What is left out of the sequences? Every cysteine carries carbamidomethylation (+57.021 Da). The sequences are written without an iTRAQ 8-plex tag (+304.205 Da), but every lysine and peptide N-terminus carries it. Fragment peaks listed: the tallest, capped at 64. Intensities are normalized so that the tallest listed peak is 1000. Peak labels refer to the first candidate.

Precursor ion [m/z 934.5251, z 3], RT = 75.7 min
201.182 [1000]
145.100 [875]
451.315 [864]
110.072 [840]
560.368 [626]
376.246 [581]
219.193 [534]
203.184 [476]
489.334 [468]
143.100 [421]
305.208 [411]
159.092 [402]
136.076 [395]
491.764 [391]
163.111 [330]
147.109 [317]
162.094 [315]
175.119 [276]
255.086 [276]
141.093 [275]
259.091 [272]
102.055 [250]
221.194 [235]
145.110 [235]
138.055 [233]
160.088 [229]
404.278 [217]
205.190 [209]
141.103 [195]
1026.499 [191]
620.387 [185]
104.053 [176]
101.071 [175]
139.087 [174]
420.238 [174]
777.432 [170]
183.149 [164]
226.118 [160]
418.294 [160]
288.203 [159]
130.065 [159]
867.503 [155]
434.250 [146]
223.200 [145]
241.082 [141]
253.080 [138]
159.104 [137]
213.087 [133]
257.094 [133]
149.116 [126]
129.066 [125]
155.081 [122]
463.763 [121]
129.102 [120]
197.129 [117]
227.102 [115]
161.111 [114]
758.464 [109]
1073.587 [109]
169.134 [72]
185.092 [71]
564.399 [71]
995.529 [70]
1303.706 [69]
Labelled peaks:
451.315  y1
867.503  y5
434.250  y5(2+)
1303.706  y9
376.246  b1
489.334  b2
560.368  b3
758.464  b5
1073.587  b7
101.071  Q immonium
102.055  E immonium
110.072  H immonium
159.092  W immonium
305.208  whole tag
Candidate: ALAPTWEQLALGLEHSETVK (90%)
Theoretical neutral mass: 2800.5585 Da; Precursor mass error: -1.8 ppm; Matched intensity: 31%; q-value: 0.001; From protein: Thioredoxin domain-containing protein 5 (TXNDC5, Q8NBS9); Order taken from the database: P4-T5, W6-E7, Q8-L11, G12-H15, S16-V19

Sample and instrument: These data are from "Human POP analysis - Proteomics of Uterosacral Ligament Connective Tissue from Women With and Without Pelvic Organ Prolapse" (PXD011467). Organism of origin: Homo sapiens. The study looks for proteins that differ in uterosacral ligament connective tissue between women with pelvic organ prolapse and control women. Tissue from four prolapse patients and four controls was labelled with iTRAQ, and the labelled samples were pooled and analysed together; candidates were checked by western blot. The sample: material: uterosacral ligament connective tissue. The protease used was trypsin. Measured on Q Exactive.